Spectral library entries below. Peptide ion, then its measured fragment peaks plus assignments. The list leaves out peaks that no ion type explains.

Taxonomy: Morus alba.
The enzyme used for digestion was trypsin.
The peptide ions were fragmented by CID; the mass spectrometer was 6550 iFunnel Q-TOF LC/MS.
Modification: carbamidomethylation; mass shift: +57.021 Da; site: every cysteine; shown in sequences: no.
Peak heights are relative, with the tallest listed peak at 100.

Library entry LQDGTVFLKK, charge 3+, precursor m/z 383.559
72.080 19 immonium V
84.043 8 immonium Q-NH3
86.095 100 immonium L/I
101.070 9 immonium Q
120.078 20 immonium F
129.101 17 y1-H2O
147.110 11 y1
214.153 12 a2
242.148 45 b2
357.177 16 b3
377.886 28 p-NH3+++
454.258 14 y8++
509.295 13 y9-H2O++
509.785 23 y9-NH3++
535.357 13 y4
634.423 10 y5
Assignment confidence: 95%

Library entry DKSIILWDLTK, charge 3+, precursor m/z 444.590
86.095 100 immonium L/I
115.577 5 y2-H2O++
129.100 9 y1-H2O
147.112 7 y1
159.092 11 immonium W
201.121 5 internal SI
248.161 5 y2
279.168 4 b5++
300.170 7 internal LW
314.208 3 internal SII
361.239 4 y3
388.217 4 y6++
426.239 4 b4-H2O
476.270 13 y4
529.333 7 a5
539.310 6 b5-H2O
557.326 26 b5
662.351 43 y5
670.409 4 b6
775.434 15 y6
Assignment confidence: 99%